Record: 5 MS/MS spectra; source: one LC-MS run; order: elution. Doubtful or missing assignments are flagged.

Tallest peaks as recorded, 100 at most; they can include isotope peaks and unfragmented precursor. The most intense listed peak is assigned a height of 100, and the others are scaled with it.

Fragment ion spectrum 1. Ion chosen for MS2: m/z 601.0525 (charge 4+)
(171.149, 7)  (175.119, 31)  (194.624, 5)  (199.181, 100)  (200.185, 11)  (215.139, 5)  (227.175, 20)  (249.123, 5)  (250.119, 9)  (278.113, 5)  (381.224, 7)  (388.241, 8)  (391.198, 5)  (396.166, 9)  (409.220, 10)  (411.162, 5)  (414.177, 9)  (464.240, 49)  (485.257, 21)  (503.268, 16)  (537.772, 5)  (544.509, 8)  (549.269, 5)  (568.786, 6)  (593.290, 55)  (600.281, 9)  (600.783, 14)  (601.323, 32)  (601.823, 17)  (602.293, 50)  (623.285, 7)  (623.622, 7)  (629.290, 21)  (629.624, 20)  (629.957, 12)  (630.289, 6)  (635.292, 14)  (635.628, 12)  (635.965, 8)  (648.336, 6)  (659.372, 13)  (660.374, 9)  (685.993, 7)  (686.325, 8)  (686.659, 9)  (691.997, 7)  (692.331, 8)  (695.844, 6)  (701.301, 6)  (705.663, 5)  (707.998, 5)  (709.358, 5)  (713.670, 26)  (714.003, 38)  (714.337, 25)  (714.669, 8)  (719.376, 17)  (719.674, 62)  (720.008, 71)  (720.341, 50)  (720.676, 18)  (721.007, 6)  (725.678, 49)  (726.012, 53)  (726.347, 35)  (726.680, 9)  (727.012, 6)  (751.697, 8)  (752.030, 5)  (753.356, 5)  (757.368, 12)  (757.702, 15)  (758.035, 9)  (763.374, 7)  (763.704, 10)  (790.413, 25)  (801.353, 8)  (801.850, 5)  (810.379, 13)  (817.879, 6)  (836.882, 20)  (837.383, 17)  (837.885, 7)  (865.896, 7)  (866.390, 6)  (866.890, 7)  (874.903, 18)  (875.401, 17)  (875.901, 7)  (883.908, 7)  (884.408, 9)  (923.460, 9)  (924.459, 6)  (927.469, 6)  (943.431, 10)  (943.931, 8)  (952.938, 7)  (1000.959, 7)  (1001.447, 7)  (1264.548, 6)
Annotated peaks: 175.119: y1, 388.241: y3, 194.624: y3^2+, 503.268: y4, 883.908: y14^2+, 635.292: y15^3+, 691.997: y17^3+, 725.678: y18^3+, 544.509: y18^4+, 763.374: y19^3+, 227.175: b2, 485.257: y4-H2O, 757.368: y6-NH3, 695.844: y11-H2O^2+, 753.356: y12-H2O^2+, 817.879: y13-H2O^2+, 874.903: y14-H2O^2+, 943.431: y15-H2O^2+, 199.181: a2, 409.220: TGIH internal, 200.185: a2 isotope, 635.628: y15^3+ isotope, 635.965: y15^3+ 2nd isotope, 692.331: y17^3+ isotope, 726.012: y18^3+ isotope, 726.347: y18^3+ 2nd isotope, 726.680: y18^3+ 3rd isotope, 763.704: y19^3+ isotope, 875.401: y14-H2O^2+ isotope, 875.901: y14-H2O^2+ 2nd isotope, 884.408: y14^2+ isotope, 943.931: y15-H2O^2+ isotope
Potential peptides:
  LITGIHNEDTIEQYRDN(+0.98)GRR [99%]

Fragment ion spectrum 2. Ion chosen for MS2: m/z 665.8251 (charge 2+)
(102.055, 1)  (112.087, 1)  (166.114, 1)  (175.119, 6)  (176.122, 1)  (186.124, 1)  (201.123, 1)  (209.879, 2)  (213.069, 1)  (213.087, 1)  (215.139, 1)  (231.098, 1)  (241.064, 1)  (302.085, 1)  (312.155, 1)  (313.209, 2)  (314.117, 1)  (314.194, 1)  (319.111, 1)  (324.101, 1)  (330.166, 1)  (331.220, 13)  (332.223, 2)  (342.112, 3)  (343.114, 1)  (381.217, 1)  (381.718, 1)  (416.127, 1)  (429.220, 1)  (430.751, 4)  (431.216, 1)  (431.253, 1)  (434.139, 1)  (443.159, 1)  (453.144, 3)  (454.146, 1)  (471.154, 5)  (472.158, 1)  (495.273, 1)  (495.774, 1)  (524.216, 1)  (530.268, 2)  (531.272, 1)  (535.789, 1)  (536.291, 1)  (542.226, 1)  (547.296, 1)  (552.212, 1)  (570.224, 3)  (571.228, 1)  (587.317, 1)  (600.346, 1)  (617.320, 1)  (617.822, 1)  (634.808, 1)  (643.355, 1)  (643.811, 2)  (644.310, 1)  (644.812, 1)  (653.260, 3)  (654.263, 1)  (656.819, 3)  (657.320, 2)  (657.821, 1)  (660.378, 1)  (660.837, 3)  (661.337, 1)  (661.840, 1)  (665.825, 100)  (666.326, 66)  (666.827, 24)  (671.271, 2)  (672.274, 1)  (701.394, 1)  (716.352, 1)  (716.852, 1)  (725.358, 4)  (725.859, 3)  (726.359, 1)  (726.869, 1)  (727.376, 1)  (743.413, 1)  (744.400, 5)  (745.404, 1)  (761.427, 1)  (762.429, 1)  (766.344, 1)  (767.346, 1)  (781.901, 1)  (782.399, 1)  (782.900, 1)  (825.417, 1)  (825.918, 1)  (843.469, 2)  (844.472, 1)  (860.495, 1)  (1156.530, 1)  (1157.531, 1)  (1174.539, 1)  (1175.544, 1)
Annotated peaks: 175.119: y1, 331.220: y2, 547.296: y4, 660.378: y5, 761.427: y6, 381.217: y6^2+, 860.495: y7, 430.751: y7^2+, 495.273: y8^2+, 241.064: b2, 342.112: b3, 471.154: b4, 570.224: b5, 671.271: b6, 1156.530: b10, 313.209: y2-H2O, 314.194: y2-NH3, 429.220: y3-NH3, 530.268: y4-NH3, 643.355: y5-NH3, 743.413: y6-H2O, 744.400: y6-NH3, 843.469: y7-NH3, 324.101: b3-H2O, 453.144: b4-H2O, 552.212: b5-H2O, 653.260: b6-H2O, 766.344: b7-H2O, 213.069: a2, 314.117: a3, 443.159: a4, 542.226: a5, 656.819: prec-H2O^2+, 665.825: prec^2+, 201.123: VT internal, 213.087: TE-H2O internal, 215.139: TI internal, 231.098: TE internal, 312.155: TEV-H2O internal, 330.166: TEV internal, 431.216: TEVT internal, 102.055: imm E, 112.087: imm R-NH3, 176.122: y1 isotope, 332.223: y2 isotope, 343.114: b3 isotope, 381.718: y6^2+ isotope, 431.253: y7^2+ isotope, 454.146: b4-H2O isotope, 472.158: b4 isotope, 495.774: y8^2+ isotope, 531.272: y4-NH3 isotope, 571.228: b5 isotope, 654.263: b6-H2O isotope, 657.320: prec-H2O^2+ isotope, 657.821: prec-H2O^2+ 2nd isotope, 666.326: prec^2+ isotope, 666.827: prec^2+ 2nd isotope, 672.274: b6 isotope, 745.404: y6-NH3 isotope, 762.429: y6 isotope, 767.346: b7-H2O isotope, 844.472: y7-NH3 isotope, 1157.531: b10 isotope
Potential peptides:
  C(+39.99)PTEVTITDRR [75%]
  something else [25%]

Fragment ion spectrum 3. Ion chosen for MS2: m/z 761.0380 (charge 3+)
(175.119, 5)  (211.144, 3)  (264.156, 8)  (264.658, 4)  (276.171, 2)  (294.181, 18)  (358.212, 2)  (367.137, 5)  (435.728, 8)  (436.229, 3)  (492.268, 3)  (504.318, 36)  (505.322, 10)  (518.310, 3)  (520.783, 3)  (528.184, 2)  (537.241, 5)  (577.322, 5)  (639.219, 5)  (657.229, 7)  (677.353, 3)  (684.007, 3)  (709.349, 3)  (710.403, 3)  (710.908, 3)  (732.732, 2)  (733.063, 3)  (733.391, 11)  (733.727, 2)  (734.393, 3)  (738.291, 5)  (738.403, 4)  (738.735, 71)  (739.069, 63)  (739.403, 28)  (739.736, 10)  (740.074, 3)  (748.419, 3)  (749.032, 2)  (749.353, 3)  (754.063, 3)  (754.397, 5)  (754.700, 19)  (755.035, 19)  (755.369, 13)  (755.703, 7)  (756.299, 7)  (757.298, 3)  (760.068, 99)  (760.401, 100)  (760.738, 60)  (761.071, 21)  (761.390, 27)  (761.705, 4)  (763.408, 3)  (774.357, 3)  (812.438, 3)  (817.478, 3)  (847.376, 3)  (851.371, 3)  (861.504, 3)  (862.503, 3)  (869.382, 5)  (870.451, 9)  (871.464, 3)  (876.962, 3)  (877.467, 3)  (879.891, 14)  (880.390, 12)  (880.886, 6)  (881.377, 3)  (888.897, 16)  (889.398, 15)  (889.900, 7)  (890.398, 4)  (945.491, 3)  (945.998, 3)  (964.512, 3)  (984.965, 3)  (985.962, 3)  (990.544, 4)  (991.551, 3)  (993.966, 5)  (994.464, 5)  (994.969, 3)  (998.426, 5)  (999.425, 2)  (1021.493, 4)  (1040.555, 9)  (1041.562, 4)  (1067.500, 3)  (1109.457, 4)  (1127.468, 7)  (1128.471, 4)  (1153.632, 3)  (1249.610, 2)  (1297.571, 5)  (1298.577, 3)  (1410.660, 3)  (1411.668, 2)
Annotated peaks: 294.181: y2, 504.318: y4, 733.391: y6, 870.451: y7, 435.728: y7^2+, 492.268: y8^2+, 1040.555: y9, 520.783: y9^2+, 1153.632: y10, 577.322: y10^2+, 812.438: y14^2+, 876.962: y15^2+, 945.491: y16^2+, 684.007: y17^3+, 528.184: b4, 657.229: b5, 756.299: b6, 869.382: b7, 998.426: b8, 1127.468: b9, 1297.571: b11, 1410.660: b12, 774.357: b13^2+, 888.897: b15^2+, 993.966: b17^2+, 1067.500: b18^2+, 276.171: y2-H2O, 754.397: y13-NH3^2+, 639.219: b5-H2O, 738.291: b6-H2O, 851.371: b7-H2O, 1109.457: b9-H2O, 879.891: b15-H2O^2+, 984.965: b17-H2O^2+, 754.700: prec-H2O^3+, 211.144: PL internal, 358.212: PLF internal, 367.137: HND internal, 436.229: y7^2+ isotope, 505.322: y4 isotope, 734.393: y6 isotope, 755.035: prec-H2O^3+ isotope, 755.369: prec-H2O^3+ 2nd isotope, 755.703: prec-H2O^3+ 3rd isotope, 757.298: b6 isotope, 877.467: y15^2+ isotope, 880.390: b15-H2O^2+ isotope, 880.886: b15-H2O^2+ 2nd isotope, 889.398: b15^2+ isotope, 889.900: b15^2+ 2nd isotope, 890.398: b15^2+ 3rd isotope, 945.998: y16^2+ isotope, 994.464: b17^2+ isotope, 994.969: b17^2+ 2nd isotope, 999.425: b8 isotope, 1041.562: y9 isotope, 1128.471: b9 isotope, 1298.577: b11 isotope, 1411.668: b12 isotope
Potential peptides:
  ETC(+57.02)HEVLEELGLHNDPLFK via the M+1 peak [99%]

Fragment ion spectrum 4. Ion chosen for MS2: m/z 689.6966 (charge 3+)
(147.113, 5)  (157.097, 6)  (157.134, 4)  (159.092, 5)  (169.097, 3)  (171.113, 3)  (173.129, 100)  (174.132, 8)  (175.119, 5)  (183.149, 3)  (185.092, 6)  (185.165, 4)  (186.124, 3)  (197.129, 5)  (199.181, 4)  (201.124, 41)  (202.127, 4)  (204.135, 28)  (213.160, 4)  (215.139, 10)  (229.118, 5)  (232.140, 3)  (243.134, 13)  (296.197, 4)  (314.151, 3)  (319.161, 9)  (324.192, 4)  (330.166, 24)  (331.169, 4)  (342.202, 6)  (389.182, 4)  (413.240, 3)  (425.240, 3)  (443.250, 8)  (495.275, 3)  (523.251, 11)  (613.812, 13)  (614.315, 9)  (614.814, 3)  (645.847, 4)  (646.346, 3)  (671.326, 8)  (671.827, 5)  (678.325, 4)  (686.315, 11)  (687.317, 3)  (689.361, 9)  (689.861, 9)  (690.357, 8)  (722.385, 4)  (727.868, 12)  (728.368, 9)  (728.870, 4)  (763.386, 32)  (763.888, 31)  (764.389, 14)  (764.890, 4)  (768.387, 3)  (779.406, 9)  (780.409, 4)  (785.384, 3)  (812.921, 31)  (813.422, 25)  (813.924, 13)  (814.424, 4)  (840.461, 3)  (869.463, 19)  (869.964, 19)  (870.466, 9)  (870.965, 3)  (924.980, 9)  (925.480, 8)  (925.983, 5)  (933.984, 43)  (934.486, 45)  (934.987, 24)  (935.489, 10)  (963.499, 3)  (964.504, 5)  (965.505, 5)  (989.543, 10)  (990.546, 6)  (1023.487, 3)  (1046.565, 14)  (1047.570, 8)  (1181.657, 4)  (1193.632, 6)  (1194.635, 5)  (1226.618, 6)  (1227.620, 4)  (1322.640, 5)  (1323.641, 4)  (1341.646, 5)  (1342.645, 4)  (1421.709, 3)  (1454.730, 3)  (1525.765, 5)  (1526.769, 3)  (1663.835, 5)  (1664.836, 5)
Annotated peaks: 147.113: y1, 204.135: y2, 319.161: y3, 523.251: y5, 686.315: y6, 785.384: y7, 1226.618: y11, 613.812: y11^2+, 1341.646: y12, 671.326: y12^2+, 1454.730: y13, 727.868: y13^2+, 1525.765: y14, 763.386: y14^2+, 812.921: y15^2+, 869.463: y16^2+, 933.984: y17^2+, 201.124: b2, 330.166: b3, 443.250: b4, 186.124: y2-H2O, 924.980: y17-H2O^2+, 425.240: b4-H2O, 173.129: a2, 171.113: VA internal, 185.165: LV-CO internal, 213.160: LV internal, 215.139: EL-CO internal, 229.118: VE internal, 243.134: EL internal, 324.192: VEL-H2O internal, 342.202: VEL internal, 413.240: ELVA internal, 174.132: a2 isotope, 202.127: b2 isotope, 331.169: b3 isotope, 614.315: y11^2+ isotope, 614.814: y11^2+ 2nd isotope, 671.827: y12^2+ isotope, 687.317: y6 isotope, 728.368: y13^2+ isotope, 728.870: y13^2+ 2nd isotope, 763.888: y14^2+ isotope, 764.389: y14^2+ 2nd isotope, 764.890: y14^2+ 3rd isotope, 813.422: y15^2+ isotope, 813.924: y15^2+ 2nd isotope, 814.424: y15^2+ 3rd isotope, 869.964: y16^2+ isotope, 870.466: y16^2+ 2nd isotope, 870.965: y16^2+ 3rd isotope, 925.480: y17-H2O^2+ isotope, 925.983: y17-H2O^2+ 2nd isotope, 934.486: y17^2+ isotope, 934.987: y17^2+ 2nd isotope, 935.489: y17^2+ 3rd isotope, 1227.620: y11 isotope, 1342.645: y12 isotope, 1526.769: y14 isotope
Potential peptides:
  TVELVALDGDRIVYGFN(+0.98)GK [99%]

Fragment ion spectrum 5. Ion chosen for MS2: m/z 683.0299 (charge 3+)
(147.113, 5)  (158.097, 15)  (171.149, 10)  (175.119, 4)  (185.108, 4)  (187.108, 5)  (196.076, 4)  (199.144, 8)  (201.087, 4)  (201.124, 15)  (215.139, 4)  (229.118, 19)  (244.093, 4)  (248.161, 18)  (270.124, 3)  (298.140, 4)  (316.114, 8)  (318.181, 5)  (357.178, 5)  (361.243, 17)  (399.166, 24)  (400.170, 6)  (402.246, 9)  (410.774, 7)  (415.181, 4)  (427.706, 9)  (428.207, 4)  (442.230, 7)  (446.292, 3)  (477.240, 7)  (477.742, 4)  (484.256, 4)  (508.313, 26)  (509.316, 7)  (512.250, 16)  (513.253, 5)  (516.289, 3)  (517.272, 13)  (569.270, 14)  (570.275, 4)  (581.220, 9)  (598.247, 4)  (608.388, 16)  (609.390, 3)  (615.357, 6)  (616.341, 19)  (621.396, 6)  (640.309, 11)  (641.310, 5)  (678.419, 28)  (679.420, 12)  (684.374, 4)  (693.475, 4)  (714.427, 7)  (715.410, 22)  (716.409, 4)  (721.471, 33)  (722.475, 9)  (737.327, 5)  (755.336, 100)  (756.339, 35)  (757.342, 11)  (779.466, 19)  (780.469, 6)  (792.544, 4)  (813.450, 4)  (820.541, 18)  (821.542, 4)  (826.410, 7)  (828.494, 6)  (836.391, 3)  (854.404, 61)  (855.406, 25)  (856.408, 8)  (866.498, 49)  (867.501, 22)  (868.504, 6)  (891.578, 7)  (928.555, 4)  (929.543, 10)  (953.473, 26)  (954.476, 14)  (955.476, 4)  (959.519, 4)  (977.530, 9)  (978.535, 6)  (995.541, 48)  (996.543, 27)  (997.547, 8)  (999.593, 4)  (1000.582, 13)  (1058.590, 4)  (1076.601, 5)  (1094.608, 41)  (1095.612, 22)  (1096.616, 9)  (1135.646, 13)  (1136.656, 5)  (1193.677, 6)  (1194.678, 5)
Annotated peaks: 147.113: y1, 248.161: y2, 361.243: y3, 508.313: y4, 621.396: y5, 678.419: y6, 779.466: y7, 866.498: y8, 995.541: y9, 1094.608: y10, 1193.677: y11, 270.124: b2, 399.166: b3, 512.250: b4, 569.270: b5, 640.309: b6, 755.336: b7, 854.404: b8, 953.473: b9, 977.530: y9-H2O, 1076.601: y10-H2O, 737.327: b7-H2O, 836.391: b8-H2O, 185.108: a1, 484.256: a4, 826.410: a8, 171.149: VV-CO internal, 199.144: VV internal, 201.124: VE-CO internal, 215.139: LT internal, 229.118: VE internal, 244.093: GAD internal, 318.181: GIF internal, 357.178: GEIG internal, 400.170: b3 isotope, 509.316: y4 isotope, 513.253: b4 isotope, 570.275: b5 isotope, 641.310: b6 isotope, 679.420: y6 isotope, 756.339: b7 isotope, 757.342: b7 2nd isotope, 780.469: y7 isotope, 855.406: b8 isotope, 856.408: b8 2nd isotope, 867.501: y8 isotope, 868.504: y8 2nd isotope, 954.476: b9 isotope, 955.476: b9 2nd isotope, 978.535: y9-H2O isotope, 996.543: y9 isotope, 997.547: y9 2nd isotope, 1095.612: y10 isotope, 1096.616: y10 2nd isotope, 1194.678: y11 isotope
Potential peptides:
  (+26.02)-WGEIGADVVVESTGIFLTK [90%]

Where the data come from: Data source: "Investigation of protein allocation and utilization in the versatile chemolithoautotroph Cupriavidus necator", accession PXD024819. Organism of origin: Cupriavidus necator H16. Bead-beating lysis in urea/TEAB, DTT reduction, chloroacetamide alkylation, Lys-C and trypsin digestion, SPE cleanup; nanoLC C18 (50 cm) 90 min gradient on Q Exactive HF, data-dependent top-8 acquisition, label-free. Conditions of this sample: strain: H16 (DSM 428); genome: GCA_000009285.2; material: whole cells; setting: chemostat steady state; medium: minimal medium, ammonium limitation (fructose carbon source); dilution rate: 0.25 per hour. The digesting enzyme was trypsin. Setup: Q Exactive HF, HCD.